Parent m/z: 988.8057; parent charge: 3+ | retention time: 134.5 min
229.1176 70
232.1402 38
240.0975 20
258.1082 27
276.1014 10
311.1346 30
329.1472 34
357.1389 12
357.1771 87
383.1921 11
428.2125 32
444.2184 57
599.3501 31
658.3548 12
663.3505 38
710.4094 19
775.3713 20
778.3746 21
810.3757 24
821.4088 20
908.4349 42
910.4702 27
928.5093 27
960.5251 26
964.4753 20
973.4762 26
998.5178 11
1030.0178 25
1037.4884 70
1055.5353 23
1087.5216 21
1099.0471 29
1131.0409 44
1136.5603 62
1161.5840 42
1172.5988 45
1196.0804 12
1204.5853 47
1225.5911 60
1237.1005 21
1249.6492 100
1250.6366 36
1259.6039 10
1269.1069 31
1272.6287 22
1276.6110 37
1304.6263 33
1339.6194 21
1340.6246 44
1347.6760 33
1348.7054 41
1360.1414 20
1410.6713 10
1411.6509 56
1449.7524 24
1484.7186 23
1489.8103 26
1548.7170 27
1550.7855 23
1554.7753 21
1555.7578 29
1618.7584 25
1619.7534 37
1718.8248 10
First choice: VEQAEFSDLNLVAHAN(+0.98)GGFSVDM(+15.99)EVLR (0.98)
Elemental formula: C128H198N34O45S | Calculated monoisotopic mass: 2963.3971 Da | Matched intensity: 54% | Bonds covered: 17 of 26 | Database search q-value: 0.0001 | Source protein: Synapsin-1 (Syn1, O88935) | Measured neutral mass: 2963.395 Da | Stretches of unproven order: V1-E2, N10-L11, G17-F19, S20-V21, M23-R27
Peak assignments: {"b2": 229.12, "int(EQA-H2O)": 311.13, "int(EQA)": 329.15, "b3": 357.18, "b4": 428.21, "y5-CH4SO": 599.35, "y5": 663.35, "y6": 778.37, "y15^2": 810.38, "y8": 964.48, "y18^2": 973.48, "y19^2": 1030.02, "y20-CH4SO^2": 1055.54, "y20^2": 1087.52, "y21-CH4SO^2": 1099.05, "y21^2": 1131.04, "y11-CH4SO": 1161.58, "y22-NH3^2": 1196.08, "y22^2": 1204.59, "y11": 1225.59, "y23-CH4SO^2": 1237.10, "y23^2": 1269.11, "y24-CH4SO^2": 1272.63, "y12-CH4SO": 1276.61, "y24^2": 1304.63, "y12": 1340.62, "y25-NH3^2": 1360.14, "y13": 1411.65, "y14-CH4SO": 1484.72, "y14": 1548.72, "y15-CH4SO": 1555.76, "y15": 1619.75, "y16": 1718.82}

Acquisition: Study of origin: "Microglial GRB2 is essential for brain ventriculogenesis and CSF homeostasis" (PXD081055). organism=Mus musculus. Recorded for this sample: material: whole brain; genotype: microglia-specific Grb2 knockout (Cx3cr1-Cre Grb2 fl/fl); health: hydrocephalus. The digest was prepared with trypsin. The mass spectrometer used was Q Exactive Plus, with HCD as the fragmentation method.